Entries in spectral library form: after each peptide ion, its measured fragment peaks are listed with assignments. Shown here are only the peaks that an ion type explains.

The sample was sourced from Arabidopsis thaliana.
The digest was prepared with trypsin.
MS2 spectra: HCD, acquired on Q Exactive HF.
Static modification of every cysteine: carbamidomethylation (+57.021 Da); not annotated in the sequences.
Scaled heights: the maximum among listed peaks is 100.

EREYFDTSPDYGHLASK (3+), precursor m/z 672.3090
110.07 8.5 [imm H]
120.08 23.2 [imm F]
129.10 9.0 [y1-H2O]
130.09 3.3 [y1-NH3]
136.08 14.4 [imm Y]
147.11 8.8 [y1]
171.08 7.4 [TS-H2O internal]
185.09 7.0 [SP internal]
189.09 6.6 [TS internal]
199.07 6.4 [DT-H2O internal]
213.09 22.2 [PD internal]
216.13 3.5 [y2-H2O]
217.08 2.6 [DT internal]
234.14 14.5 [y2]
263.10 8.7 [FD internal]
305.18 15.1 [y3]
388.21 9.6 [y7^2]
418.27 11.5 [y4]
462.20 13.0 [b7-H2O^2]
471.21 8.8 [b7^2]
485.24 7.5 [y9-H2O^2]
494.25 100.0 [y9^2]
505.72 15.0 [b8-H2O^2]
537.76 15.0 [y10^2]
555.32 7.8 [y5]
560.25 6.2 [b4-H2O]
570.23 6.6 [PDYGH internal]
578.26 14.2 [b4]
612.34 24.5 [y6]
683.31 12.9 [PDYGHL internal]
697.33 2.8 [a5]
707.31 7.2 [b5-H2O]
725.33 13.7 [b5]
775.41 29.9 [y7]
799.32 2.4 [b13^2]
840.35 49.8 [b6]
890.44 25.7 [y8]
923.39 21.2 [b7-H2O]
941.40 24.6 [b7]
969.48 6.1 [y9-H2O]
987.49 75.9 [y9]
1000.44 12.1 [a8]
1010.42 12.0 [b8-H2O]
1028.43 45.9 [b8]
1074.52 9.4 [y10]
1240.50 3.5 [b10]
1460.60 2.2 [b12]
Estimated confidence: 0.99

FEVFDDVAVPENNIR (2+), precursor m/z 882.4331
120.08 11.1 [imm F]
175.12 3.8 [y1]
201.12 1.1 [EV-CO internal]
215.10 1.1 [DV internal]
219.15 1.7 [VF-CO internal]
229.12 1.5 [EV internal]
247.14 1.7 [VF internal]
249.12 10.9 [a2]
277.12 37.6 [b2]
286.14 1.6 [DVA internal]
288.20 1.5 [y2]
362.17 1.9 [VFD internal]
376.19 15.9 [b3]
378.13 5.5 [FDD internal]
401.17 1.2 [DDVA internal]
477.20 7.9 [VFDD internal]
491.22 1.7 [EVFD internal]
516.29 2.2 [y4]
645.34 1.6 [y5]
725.35 1.8 [y6-NH3]
735.29 2.3 [b6-H2O]
742.38 100.0 [y6]
753.31 5.8 [b6]
841.45 21.5 [y7]
852.37 1.7 [b7]
912.49 36.0 [y8]
923.41 4.3 [b8]
1011.56 9.5 [y9]
1126.59 8.0 [y10]
1241.62 13.7 [y11]
1388.68 10.0 [y12]
1487.74 1.3 [y13]
Estimated confidence: 0.99

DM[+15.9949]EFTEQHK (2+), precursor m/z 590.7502
110.07 34.8 [imm H]
147.11 21.0 [y1]
199.07 58.7 [b2-CH4SO]
263.07 100.0 [b2]
266.16 11.8 [y2-H2O]
284.17 45.8 [y2]
392.11 59.6 [b3]
395.20 18.1 [y6^2]
558.75 46.4 [prec-CH4SO^2]
642.32 86.1 [y5]
771.38 13.9 [y6-H2O]
789.39 76.1 [y6]
900.43 18.0 [y7-H2O]
918.43 93.3 [y7]
Estimated confidence: 0.99